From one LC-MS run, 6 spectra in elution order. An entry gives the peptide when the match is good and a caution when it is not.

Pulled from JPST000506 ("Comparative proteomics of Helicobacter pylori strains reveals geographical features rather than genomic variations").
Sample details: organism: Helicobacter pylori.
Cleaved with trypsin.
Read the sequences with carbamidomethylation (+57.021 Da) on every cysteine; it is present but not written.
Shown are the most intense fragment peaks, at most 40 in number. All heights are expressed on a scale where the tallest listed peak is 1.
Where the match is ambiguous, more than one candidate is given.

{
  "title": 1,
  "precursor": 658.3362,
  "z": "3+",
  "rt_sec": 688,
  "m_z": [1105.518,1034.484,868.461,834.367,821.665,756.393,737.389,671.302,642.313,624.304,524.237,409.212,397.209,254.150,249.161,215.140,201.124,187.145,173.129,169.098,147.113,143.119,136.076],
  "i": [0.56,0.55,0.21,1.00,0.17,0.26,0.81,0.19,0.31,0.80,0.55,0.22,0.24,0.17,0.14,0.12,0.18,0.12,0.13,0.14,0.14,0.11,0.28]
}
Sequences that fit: none found

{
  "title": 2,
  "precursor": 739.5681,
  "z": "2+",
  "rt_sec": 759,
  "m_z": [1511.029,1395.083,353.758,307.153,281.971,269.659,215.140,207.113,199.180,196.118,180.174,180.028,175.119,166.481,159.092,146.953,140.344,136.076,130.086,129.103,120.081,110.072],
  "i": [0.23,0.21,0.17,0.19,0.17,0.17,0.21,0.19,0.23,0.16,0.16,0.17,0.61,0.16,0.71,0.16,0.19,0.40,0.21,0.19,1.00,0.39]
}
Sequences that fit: not identified

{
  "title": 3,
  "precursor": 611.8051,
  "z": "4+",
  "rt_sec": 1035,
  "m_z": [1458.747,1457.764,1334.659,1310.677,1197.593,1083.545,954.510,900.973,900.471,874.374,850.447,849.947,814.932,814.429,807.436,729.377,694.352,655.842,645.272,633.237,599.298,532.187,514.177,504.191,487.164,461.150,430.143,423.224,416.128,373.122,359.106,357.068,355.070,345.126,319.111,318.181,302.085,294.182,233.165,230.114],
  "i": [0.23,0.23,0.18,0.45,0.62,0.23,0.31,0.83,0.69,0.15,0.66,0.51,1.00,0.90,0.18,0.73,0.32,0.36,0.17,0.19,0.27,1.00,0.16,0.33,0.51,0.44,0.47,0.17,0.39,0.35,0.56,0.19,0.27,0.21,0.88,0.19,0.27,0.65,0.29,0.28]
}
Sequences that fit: no reliable match

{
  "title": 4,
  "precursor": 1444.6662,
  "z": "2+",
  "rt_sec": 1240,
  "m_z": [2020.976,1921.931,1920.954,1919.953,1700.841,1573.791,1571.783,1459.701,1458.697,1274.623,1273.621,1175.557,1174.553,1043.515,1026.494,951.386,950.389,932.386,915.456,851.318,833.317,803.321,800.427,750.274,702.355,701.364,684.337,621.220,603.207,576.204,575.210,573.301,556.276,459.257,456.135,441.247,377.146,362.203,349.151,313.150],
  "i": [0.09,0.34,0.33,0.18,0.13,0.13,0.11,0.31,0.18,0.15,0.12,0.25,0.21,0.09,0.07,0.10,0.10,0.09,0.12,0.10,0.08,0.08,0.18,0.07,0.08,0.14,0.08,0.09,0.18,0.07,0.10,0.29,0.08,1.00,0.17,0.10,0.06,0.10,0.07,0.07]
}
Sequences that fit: no confident match

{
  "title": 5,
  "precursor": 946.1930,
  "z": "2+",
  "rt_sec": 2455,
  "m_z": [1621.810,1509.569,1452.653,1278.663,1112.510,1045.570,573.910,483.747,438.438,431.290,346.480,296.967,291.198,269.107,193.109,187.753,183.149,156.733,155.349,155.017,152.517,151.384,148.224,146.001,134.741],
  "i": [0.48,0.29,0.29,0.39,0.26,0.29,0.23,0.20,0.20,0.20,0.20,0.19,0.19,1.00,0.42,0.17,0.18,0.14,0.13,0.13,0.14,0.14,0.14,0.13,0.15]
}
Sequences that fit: unassigned

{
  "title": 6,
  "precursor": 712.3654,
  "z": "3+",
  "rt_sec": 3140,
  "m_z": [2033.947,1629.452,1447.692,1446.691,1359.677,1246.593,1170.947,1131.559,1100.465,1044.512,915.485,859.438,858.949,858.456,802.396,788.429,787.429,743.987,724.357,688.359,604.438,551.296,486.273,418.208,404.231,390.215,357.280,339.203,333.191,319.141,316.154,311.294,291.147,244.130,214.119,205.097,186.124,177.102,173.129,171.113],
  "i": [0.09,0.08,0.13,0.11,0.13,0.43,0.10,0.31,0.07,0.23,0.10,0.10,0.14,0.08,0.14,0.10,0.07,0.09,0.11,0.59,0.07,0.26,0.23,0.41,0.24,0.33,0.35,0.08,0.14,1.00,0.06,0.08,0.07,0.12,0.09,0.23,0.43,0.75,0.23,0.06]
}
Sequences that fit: none found
A peptide near this m/z would explain some peaks: GFNVIGVSIDSEQVHFAWK, charge 3, m/z 711.70; its peaks: b2 205.097, b3 319.141, y2 333.191, y3 404.231, b4 418.208, y4 551.296, y5 688.359, y6 787.429, y7 915.485, y9 1131.559, y10 1246.593, y11 1359.677